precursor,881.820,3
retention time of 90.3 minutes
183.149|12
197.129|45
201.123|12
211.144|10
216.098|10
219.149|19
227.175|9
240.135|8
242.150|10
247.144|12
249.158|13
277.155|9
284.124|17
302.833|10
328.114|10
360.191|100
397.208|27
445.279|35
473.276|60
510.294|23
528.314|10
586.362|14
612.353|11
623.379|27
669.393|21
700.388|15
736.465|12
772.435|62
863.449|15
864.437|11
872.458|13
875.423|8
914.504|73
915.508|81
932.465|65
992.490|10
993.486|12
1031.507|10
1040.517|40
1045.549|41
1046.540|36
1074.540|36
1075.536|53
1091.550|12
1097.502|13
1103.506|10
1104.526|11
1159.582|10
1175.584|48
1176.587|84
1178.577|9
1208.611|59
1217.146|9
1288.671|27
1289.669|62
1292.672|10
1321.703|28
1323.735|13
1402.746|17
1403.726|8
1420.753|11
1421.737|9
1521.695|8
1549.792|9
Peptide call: LPGELLITEKEVIYIC(+57.02)PFNGPIK
Estimated probability: 0.99
Theoretical neutral mass: 2642.4393 Da | Share of listed intensity explained: 28% | Backbone bonds with an ion: 13 of 22 | Order taken from the database: L1-P2, G3-E4, T8-K10, P17-F18, N19-K23
Interpreted peaks:
- 183.15: a2
- 211.14: b2
- 284.12: int PGE
- 397.21: b4
- 510.29: b5
- 528.31: y5
- 612.35: b11++
- 623.38: b6
- 736.47: b7
- 772.44: y7
- 932.47: y8
- 1045.55: y9
- 1208.61: y10
- 1217.15: y21++
- 1321.70: y11
- 1403.73: y12-NH3
- 1420.75: y12
- 1549.79: y13

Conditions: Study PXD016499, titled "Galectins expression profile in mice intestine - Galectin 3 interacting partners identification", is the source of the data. In terms of species, the sample is from Mus musculus. Recorded for this sample: strain: C57BL/6; material: jejunum enterocytes. The digest was prepared with trypsin. Ion dissociation was performed by HCD.